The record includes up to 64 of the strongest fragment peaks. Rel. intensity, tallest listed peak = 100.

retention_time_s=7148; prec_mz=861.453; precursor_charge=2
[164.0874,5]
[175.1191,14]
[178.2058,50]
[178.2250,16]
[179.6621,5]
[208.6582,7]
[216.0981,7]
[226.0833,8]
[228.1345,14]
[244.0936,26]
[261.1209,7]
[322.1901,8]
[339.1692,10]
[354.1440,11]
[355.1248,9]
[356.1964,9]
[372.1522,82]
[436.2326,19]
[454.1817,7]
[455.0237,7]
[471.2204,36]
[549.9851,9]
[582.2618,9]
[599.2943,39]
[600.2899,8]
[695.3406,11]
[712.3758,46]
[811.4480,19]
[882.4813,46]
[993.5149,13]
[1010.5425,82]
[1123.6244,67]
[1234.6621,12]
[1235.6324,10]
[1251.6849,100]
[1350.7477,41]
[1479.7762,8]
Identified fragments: 175.12 = y1 +R, 322.19 = y2 +F, 436.23 = y3 +N, 599.29 = y4 +Y, 811.45 = y6 +VL, 882.48 = y7 +A, 1251.68 = y10 +QIQ, 1350.75 = y11 +V, 244.09 = b2 +NE, 372.15 = b3 +Q, 471.22 = b4 +V, 712.38 = b6 +QI, 1010.54 = b9 +QAV, 1123.62 = b10 +L, 1234.66 = y10-NH3, 226.08 = b2-H2O, 354.14 = b3-H2O, 355.12 = b3-NH3, 582.26 = b5-NH3, 695.34 = b6-NH3, 993.51 = b9-NH3, 216.10 = a2, 228.13 = int(QV), 356.20 = int(QVQ)
Best match: NEQVQIQAVLYNFR
Certainty: almost certain, 99%
Monoisotopic mass: 1720.8897 Da
Intensity explained: 83%
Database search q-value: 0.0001
Neutral mass: 1720.891 Da

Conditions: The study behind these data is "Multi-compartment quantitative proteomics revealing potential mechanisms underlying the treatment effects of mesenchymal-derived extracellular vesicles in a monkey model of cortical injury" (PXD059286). The sample originates from Macaca mulatta. Sample conditions: material: depleted plasma; health: cortical injury of primary motor cortex; time: 14 days after injury (before second infusion). Digestion of the proteins employed trypsin. These are HCD spectra acquired on Orbitrap Fusion Lumos.